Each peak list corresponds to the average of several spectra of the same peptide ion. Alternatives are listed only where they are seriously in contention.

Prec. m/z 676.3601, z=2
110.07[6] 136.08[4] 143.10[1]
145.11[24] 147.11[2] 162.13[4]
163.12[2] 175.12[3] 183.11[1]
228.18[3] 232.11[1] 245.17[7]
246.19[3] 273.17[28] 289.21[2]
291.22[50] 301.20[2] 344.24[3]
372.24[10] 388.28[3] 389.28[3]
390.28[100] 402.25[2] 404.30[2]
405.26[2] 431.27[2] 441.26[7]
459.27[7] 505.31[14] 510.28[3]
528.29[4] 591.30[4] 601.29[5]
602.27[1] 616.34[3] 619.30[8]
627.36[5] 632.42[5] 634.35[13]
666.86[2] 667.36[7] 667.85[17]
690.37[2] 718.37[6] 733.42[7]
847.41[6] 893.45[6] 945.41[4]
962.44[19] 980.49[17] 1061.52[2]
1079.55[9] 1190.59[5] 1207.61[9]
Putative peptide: (itraq4)-QVSC(cam)VEDVK(itraq4) - 0.99
Elemental formula: C51[13C]6H98N14[15N]2O19S; Monoisotopic mass: 1350.7057 Da; Intensity explained: 83%; Order not fixed by the main ion series: none
Peak identities: y1 291.22 | y2 390.28 | y3 505.31 | y4 634.35 | y5 733.42 | y6 893.45 | y7 980.49 | y8 1079.55 | b1 273.17 | b2 372.24 | b3 459.27 | b4 619.30 | b5 718.37 | b6 847.41 | b7 962.44 | b8 1061.52 | y4-H2O 616.34 | b3-H2O 441.26 | b4-H2O 601.29 | b4-NH3 602.27 | b7-NH3 945.41 | a1 245.17 | a2 344.24 | a3 431.27 | a4 591.30 | a5 690.37 | parent-H2O(2+) 667.36 | parent-NH3(2+) 667.85 | cleaved tag 145.11

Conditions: The sample material stems from Plasmodium falciparum. Method used for fragmentation: HCD.